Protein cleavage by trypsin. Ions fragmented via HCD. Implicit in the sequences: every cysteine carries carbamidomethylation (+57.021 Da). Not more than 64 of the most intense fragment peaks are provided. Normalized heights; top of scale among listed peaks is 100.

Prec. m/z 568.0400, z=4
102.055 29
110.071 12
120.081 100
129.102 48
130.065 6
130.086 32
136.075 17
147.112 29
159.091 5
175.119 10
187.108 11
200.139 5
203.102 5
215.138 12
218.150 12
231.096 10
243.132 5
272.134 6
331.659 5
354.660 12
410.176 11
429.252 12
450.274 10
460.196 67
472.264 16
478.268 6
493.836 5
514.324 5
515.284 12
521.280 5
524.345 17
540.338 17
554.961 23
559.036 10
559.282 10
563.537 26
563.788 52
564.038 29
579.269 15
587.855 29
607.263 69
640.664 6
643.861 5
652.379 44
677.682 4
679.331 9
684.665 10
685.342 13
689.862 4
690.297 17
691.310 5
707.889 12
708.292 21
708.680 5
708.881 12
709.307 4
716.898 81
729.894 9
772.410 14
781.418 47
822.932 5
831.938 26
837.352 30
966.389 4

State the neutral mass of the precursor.
The m/z less the proton mass (1.00728), all multiplied by 4, is 2268.131 Da.

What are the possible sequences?
RDMGFTEEEFKRLNINAAK
Match confidence: 0.99
Could also be: none

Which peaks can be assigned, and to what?
102.06 imm(E)
120.08 imm(F)
129.10 y1-H2O
130.09 y1-NH3
147.11 y1
200.14 y2-H2O
203.10 int. TE-CO
218.15 y2
231.10 int. TE
272.13 b2
354.66 b6²⁺
410.18 b7-H2O²⁺
450.27 y8²⁺
460.20 b4
478.27 y12³⁺
514.32 y9²⁺
521.28 y13³⁺
554.96 y14³⁺
563.54 parent-H2O⁴⁺
563.79 parent-NH3⁴⁺
564.04 parent-NH3⁴⁺ 13C
579.27 a5
587.86 y10²⁺
607.26 b5
643.86 y11-NH3²⁺
652.38 y11²⁺
684.67 b17³⁺
690.30 b6-H2O
707.89 y12-H2O²⁺
716.90 y12²⁺
772.41 y13-H2O²⁺
781.42 y13²⁺
822.93 y14-H2O²⁺
831.94 y14²⁺
837.35 b7
966.39 b8

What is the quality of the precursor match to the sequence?
Calculated m/z: 568.0403; error: -0.5 ppm.

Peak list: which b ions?
b2, b4, b5, b6, b7, b8 and b17.

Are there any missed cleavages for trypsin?
After R1, K11 and R12; 3 in total.